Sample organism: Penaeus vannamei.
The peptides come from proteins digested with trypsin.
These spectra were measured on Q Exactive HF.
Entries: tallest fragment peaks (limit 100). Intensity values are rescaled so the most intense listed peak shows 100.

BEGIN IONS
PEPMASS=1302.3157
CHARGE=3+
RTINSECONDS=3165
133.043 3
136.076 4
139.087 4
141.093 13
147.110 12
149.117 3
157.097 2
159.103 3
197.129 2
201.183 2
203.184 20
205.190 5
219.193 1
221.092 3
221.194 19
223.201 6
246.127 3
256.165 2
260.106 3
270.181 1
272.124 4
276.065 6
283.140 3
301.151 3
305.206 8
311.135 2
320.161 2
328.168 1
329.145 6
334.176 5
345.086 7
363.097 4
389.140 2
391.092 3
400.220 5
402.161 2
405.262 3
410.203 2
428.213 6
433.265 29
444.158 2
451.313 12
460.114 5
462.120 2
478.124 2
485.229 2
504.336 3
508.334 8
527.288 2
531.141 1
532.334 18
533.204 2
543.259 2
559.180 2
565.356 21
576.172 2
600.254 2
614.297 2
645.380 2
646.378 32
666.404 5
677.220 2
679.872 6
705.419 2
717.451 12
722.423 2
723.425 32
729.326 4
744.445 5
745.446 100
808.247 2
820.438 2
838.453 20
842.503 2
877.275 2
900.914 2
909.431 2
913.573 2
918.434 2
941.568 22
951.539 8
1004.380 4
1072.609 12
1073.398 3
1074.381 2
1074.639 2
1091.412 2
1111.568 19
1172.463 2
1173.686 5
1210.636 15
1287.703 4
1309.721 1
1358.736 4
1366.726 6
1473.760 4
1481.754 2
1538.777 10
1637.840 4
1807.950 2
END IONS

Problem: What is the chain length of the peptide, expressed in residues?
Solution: Residues: 32.

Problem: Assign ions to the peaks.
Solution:
mz,ion
451.313,y1 +K[+304.2054]
508.334,y2 +G
565.356,y3 +G
666.404,y4 +T
723.425,y5 +G
838.453,y6 +D
951.539,y7 +I
1111.568,y8 +C[+57.0215]
1210.636,y9 +V
1309.721,y10 +V
1366.726,y11 +G
1481.754,y12 +D
1538.777,y13 +G
1637.840,y14 +V
1807.950,y16 +GI
433.265,b1 +[+304.2054]-Q
532.334,b2 +V
646.378,b3 +N
745.446,b4 +V
842.503,b5 +P
941.568,b6 +V
1072.609,b7 +M
1287.703,b9 +TN
1358.736,b10 +A
1473.760,b11 +D
705.419,y5-H2O
820.438,y6-H2O
504.336,a2
717.451,a4
913.573,a6
157.097,VG internal
197.129,VP internal
221.092,YG internal
256.165,GVV internal
260.106,VC[+57.0215] internal
270.181,GIV internal
272.124,VGD internal
276.065,DC[+57.0215] internal
320.161,VYG internal
328.168,PVM internal
329.145,VGDG internal
334.176,YGI internal
345.086,C[+57.0215]DS-H2O internal
363.097,C[+57.0215]DS internal
391.092,DC[+57.0215]D internal
402.161,TNAD internal
478.124,DC[+57.0215]DS internal
543.259,PVMTN internal
614.297,PVMTNA internal
133.043,immonium C(cam)
136.076,immonium Y

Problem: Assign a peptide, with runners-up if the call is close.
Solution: [+304.2054]-QVNVPVMTNADC[+57.0215]DSVYGIVGDGVVC[+57.0215]IDGTGGK[+304.2054]
Certainty: confident, 99%

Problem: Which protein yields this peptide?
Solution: Chymotrypsin BI (Q00871), residues 185 to 216.

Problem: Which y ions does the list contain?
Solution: y1, y2, y3, y4, y5, y6, y7, y8, y9, y10, y11, y12, y13, y14 and y16.

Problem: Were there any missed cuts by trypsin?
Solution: It has none.